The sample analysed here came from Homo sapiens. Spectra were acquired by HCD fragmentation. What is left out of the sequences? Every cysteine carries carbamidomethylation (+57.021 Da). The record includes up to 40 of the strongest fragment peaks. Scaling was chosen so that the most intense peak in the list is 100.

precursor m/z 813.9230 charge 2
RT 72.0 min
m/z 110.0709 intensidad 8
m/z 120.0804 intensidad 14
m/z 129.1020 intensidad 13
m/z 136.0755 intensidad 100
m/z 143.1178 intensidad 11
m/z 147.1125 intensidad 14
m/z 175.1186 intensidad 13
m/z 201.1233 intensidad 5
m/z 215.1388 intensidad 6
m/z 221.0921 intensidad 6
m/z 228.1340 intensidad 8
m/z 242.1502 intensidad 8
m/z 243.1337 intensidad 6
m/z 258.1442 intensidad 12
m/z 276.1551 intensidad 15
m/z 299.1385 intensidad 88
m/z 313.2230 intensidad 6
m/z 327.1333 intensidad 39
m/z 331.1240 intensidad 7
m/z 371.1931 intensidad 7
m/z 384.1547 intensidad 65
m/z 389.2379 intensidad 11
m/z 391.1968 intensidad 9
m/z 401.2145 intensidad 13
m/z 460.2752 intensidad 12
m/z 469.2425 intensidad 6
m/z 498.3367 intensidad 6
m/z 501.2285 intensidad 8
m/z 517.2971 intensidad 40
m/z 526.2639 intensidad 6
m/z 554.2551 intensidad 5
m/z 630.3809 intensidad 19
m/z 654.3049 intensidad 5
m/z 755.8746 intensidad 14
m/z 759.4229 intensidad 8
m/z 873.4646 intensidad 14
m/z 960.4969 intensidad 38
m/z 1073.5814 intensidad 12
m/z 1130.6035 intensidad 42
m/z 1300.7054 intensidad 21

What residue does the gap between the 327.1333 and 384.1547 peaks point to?
The residue matching the gap of 57.0214 is glycine (G), residue mass 57.0215.

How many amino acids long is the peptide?
15 residues long.

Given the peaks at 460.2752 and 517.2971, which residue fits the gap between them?
The gap comes to 57.0219. The residue that fits is glycine (G), residue mass 57.0215.

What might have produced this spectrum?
{"YYGLGLSNEIGAIEK": "99%"}

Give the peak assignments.
129.1020 -> y1-18, 136.0755 -> imm. Y, 147.1125 -> y1, 201.1233 -> int. LS, 215.1388 -> int. EI-28, 221.0921 -> int. YG, 228.1340 -> int. GLG, 242.1502 -> int. IGA, 243.1337 -> int. EI, 258.1442 -> y2-18, 276.1551 -> y2, 299.1385 -> a2, 327.1333 -> b2, 331.1240 -> int. SNE, 371.1931 -> int. EIGA, 384.1547 -> b3, 389.2379 -> y3, 391.1968 -> int. YGLG, 460.2752 -> y4, 517.2971 -> y5, 526.2639 -> a5, 554.2551 -> b5, 630.3809 -> y6, 759.4229 -> y7, 873.4646 -> y8, 960.4969 -> y9, 1073.5814 -> y10, 1130.6035 -> y11, 1300.7054 -> y13

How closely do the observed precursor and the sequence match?
The computed m/z is 813.9223; the error is therefore +0.8 ppm.

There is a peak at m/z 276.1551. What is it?
Identity of m/z 276.1551: y2 - the last 2 residues (EK), charge 1+.

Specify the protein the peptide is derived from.
Growth hormone-inducible transmembrane protein (GHITM, Q9H3K2), residues 98 to 112.